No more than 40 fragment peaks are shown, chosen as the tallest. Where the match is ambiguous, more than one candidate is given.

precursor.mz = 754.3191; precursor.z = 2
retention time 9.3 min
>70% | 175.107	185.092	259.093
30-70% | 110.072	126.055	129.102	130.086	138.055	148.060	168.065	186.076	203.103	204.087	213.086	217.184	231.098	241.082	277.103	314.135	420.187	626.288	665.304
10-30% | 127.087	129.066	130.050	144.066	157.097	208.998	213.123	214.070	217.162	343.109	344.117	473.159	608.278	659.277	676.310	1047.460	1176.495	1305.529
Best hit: TTEEENQQQHTY
Probability: 90%
Mods: none; Error: +0.9 ppm; Explained intensity: 33%; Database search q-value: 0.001; Species: Hermetia illucens
Explained peaks:
m/z 110.072: immonium H
m/z 175.107: a2
m/z 185.092: b2-H2O
m/z 203.103: b2
m/z 314.135: b3-H2O
m/z 420.187: y3
m/z 659.277: y5-NH3
m/z 676.310: y5
m/z 1047.460: y8
m/z 1176.495: y9
m/z 1305.529: y10

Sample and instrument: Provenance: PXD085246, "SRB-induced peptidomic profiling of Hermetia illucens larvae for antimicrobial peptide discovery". The sample derives from Hermetia illucens. Conditions of this sample: material: whole larvae; time: fifth-instar larvae, 24 h after challenge; treatment: untreated control; extract: 8 M urea lysate, ultrafiltration filtrate (peptides). Protease treatment was omitted before the peptides were measured. Recorded with HCD fragmentation (instrument: Q Exactive HF-X).